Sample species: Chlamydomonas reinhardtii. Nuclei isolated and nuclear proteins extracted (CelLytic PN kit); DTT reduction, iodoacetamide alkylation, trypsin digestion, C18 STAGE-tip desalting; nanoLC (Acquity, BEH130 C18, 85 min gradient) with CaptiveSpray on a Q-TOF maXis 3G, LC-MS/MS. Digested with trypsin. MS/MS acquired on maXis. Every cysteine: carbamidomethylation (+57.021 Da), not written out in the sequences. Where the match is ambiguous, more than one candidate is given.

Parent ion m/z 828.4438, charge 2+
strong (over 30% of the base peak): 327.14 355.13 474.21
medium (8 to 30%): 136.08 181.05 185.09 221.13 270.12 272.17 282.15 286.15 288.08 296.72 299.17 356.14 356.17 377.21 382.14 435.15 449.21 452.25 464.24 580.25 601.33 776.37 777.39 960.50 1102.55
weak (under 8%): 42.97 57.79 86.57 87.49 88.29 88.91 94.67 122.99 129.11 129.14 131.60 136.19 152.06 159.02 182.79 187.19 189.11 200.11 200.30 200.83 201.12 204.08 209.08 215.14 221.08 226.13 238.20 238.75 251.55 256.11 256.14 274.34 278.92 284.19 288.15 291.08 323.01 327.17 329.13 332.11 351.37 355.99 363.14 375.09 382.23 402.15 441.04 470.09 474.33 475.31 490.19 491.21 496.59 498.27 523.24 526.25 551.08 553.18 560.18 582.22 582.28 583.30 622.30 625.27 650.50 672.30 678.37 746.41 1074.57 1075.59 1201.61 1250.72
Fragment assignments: 449.21 is y4, 580.25 is y5 +M, 776.37 is y7 +PV, 960.50 is y9 +AL, 185.09 is b2 +SP, 282.15 is b3 +P, 583.30 is b6 +SIT, 201.12 is y2-NH3, 464.24 is b5-H2O, 678.37 is b7-H2O
First choice: SPPSITLALPVMCAAK
Chance of being right: 90%
Modifications: only the fixed ones; Calculated monoisotopic mass: 1654.8786 Da; Explained intensity: 11%; Backbone bonds with an ion: 7 of 15; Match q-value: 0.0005; Source protein: Glucosamine/galactosamine-6-phosphate isomerase domain-containing protein (CHLRE_08g370650v5, A0A2K3DH97); Position in protein: 255-270; Organism: Chlamydomonas reinhardtii; Residues whose order the peaks leave open: S1-P2, S4-T6, A8-L9, P10-V11, C13-K16